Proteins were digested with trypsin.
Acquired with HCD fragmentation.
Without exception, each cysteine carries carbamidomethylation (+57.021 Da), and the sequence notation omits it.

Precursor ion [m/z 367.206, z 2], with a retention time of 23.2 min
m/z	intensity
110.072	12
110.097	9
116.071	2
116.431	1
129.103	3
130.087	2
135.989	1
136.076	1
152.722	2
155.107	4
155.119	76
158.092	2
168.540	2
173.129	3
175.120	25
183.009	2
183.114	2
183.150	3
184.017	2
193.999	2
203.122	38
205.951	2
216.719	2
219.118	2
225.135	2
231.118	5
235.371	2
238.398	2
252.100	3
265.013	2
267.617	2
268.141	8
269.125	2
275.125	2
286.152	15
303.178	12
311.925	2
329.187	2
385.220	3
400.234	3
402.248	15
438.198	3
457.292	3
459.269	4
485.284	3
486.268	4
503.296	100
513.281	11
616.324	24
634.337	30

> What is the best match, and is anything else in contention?
VMTVQR
Probability correct: 0.99

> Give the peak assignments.
y1+ at 175.12, y2+ at 303.18, y3+ at 402.25, y4+ at 503.30, y5+ at 634.34, b2+ at 231.12, y1-NH3+ at 158.09, y2-NH3+ at 286.15, y3-NH3+ at 385.22, y4-H2O+ at 485.28, y4-NH3+ at 486.27, y5-H2O+ at 616.32, a2+ at 203.12

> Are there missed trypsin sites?
Zero.

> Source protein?
von Willebrand factor A domain-containing protein 2 (VWA2, Q5GFL6), residues 621 to 626.

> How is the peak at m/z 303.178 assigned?
m/z 303.178 = y2+; the last 2 residues (QR), charge 1+.